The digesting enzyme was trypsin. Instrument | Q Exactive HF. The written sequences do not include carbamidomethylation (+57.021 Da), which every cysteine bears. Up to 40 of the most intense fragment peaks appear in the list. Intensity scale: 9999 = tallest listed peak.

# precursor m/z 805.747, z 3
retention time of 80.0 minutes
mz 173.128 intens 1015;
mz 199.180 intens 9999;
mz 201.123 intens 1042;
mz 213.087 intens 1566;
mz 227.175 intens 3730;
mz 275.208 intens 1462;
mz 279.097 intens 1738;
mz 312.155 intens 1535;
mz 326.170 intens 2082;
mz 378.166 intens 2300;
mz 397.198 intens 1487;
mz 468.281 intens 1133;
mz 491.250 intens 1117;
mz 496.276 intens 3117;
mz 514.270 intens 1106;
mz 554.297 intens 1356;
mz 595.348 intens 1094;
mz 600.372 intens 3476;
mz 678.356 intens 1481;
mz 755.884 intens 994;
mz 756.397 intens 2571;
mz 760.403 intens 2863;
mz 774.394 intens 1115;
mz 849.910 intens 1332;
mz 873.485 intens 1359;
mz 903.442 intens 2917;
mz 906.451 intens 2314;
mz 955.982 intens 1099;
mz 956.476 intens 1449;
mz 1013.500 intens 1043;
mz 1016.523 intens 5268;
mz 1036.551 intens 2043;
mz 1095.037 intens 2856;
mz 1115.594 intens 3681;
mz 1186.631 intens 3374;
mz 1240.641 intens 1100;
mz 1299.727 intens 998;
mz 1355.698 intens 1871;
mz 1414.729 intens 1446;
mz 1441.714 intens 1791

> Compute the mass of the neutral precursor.
Subtract 1.00728 from the m/z and multiply the result by 3: 2414.219 Da.

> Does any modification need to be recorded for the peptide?
The answer is no.

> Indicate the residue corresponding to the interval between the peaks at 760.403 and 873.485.
Peak-to-peak difference 113.082; matches leucine or isoleucine (L/I), residue mass 113.084.

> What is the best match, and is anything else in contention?
LIYDVIEQSNGFYICPIDKK (near certain)

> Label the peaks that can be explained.
mz,ion
275.21,y2
600.37,y5
760.40,y6
873.49,y7
1036.55,y8
1240.64,y10
1441.71,y12
849.91,y14(2+)
906.45,y15(2+)
955.98,y16(2+)
1013.50,y17(2+)
1095.04,y18(2+)
227.18,b2
199.18,a2
279.10,YD internal
326.17,PID internal
378.17,YDV internal
491.25,IYDV internal
956.48,y16(2+)+i

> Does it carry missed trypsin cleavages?
1 in total, after K19.